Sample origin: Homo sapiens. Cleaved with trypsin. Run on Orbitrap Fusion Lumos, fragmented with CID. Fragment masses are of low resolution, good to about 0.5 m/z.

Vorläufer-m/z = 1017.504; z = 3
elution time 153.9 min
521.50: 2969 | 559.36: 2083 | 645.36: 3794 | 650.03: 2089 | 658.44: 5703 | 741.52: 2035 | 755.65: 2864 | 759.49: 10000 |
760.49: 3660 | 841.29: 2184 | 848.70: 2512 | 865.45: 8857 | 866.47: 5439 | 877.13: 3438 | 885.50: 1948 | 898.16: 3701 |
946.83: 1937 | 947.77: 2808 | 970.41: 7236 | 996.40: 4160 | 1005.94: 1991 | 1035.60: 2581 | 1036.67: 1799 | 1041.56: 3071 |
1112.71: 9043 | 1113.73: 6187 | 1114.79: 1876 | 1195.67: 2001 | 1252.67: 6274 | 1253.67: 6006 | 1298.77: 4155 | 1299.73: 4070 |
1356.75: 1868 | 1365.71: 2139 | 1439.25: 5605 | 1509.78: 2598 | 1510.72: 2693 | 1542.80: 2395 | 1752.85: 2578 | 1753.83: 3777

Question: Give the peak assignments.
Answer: 645.36 [y5] | 865.45 [y7] | 1035.60 [y9] | 1195.67 [y10] | 1252.67 [y11] | 1365.71 [y12] | 1509.78 [y14] | 755.65 [y14++] | 848.70 [y16++] | 1752.85 [y17] | 877.13 [y17++] | 970.41 [y18++] | 1005.94 [y19++] | 898.16 [y26+++] | 559.36 [b3] | 658.44 [b4] | 759.49 [b5] | 521.50 [b8++] | 1112.71 [b9] | 1298.77 [b10] | 650.03 [b10++] | 741.52 [b5-H2O] | 760.49 [b5 isotope] | 866.47 [y7 isotope] | 1036.67 [y9 isotope] | 1113.73 [b9 isotope] | 1253.67 [y11 isotope] | 1299.73 [b10 isotope] | 1510.72 [y14 isotope]

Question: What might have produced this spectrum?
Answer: (tmt)-EVTVTPNAAWGGEGSLGC(cam)GIGYGYLHR - firm

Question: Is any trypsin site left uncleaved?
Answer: No.

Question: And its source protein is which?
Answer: Golgi reassembly-stacking protein 1 (GORASP1, Q9BQQ3), residues 175 to 201.

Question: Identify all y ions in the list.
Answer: y5, y7, y9, y10, y11, y12, y14, y16, y17, y18, y19 and y26.

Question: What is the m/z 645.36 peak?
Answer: mz=645.36; ion=y5; description=the last 5 residues (GYLHR), charge 1+